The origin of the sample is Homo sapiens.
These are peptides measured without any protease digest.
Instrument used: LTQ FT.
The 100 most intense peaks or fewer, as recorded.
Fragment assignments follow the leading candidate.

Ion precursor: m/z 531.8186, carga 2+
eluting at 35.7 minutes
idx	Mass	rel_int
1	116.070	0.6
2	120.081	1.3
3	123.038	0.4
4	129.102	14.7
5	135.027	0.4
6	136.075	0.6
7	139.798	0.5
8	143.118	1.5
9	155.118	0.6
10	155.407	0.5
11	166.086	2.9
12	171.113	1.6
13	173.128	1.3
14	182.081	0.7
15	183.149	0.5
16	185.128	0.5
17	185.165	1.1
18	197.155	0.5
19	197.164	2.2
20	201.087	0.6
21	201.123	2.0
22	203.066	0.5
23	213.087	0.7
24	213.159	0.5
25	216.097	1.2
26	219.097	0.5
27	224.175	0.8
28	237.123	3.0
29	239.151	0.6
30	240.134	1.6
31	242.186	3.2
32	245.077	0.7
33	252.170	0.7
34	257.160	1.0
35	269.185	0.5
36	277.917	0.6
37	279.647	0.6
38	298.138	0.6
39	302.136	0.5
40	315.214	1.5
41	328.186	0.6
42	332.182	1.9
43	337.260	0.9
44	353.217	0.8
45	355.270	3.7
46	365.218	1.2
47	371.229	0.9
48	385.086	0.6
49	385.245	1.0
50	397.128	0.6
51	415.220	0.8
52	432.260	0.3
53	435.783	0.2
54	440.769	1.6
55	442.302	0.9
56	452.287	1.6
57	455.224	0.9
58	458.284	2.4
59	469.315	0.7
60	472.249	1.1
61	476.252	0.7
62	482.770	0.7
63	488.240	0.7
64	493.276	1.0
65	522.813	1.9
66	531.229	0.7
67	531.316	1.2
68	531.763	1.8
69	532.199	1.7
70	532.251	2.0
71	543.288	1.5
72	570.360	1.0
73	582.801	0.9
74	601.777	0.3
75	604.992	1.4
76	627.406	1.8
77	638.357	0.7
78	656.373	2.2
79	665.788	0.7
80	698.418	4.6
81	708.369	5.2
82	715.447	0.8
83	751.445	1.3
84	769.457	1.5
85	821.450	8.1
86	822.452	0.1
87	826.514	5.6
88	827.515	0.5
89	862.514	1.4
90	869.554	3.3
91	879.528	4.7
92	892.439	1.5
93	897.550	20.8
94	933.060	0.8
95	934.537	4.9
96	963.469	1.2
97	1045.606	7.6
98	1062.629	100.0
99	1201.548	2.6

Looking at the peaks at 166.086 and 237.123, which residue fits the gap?
A residue mass of 71.037, that of alanine (A), matches the observed gap of 71.037.

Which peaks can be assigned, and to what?
166.086 y1, 237.123 y2, 365.218 y3, 493.276 y4, 708.369 y6, 821.450 y7, 934.537 y8, 242.186 b2, 355.270 b3, 442.302 b4, 570.360 b5, 698.418 b6, 826.514 b7, 897.550 b8, 476.252 y4-NH3, 224.175 b2-H2O, 337.260 b3-H2O, 440.769 b8-NH3++, 869.554 a8, 522.813 precursor-H2O++, 1062.629 precursor, 472.249 int SQQK, 120.081 imm(F), 822.452 y7 13C, 827.515 b7 13C

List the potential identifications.
* KLISQQKAF	0.99

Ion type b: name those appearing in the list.
b2, b3, b4, b5, b6, b7 and b8.

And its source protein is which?
T-complex protein 1 subunit eta (CCT7, Q99832), residues 166 to 174.

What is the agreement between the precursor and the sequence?
The theoretical value, m/z 531.8189, yields a relative error of -0.6 ppm.

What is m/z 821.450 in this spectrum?
The signal at m/z 821.450 is annotated y7: the last 7 residues (ISQQKAF), charge 1+.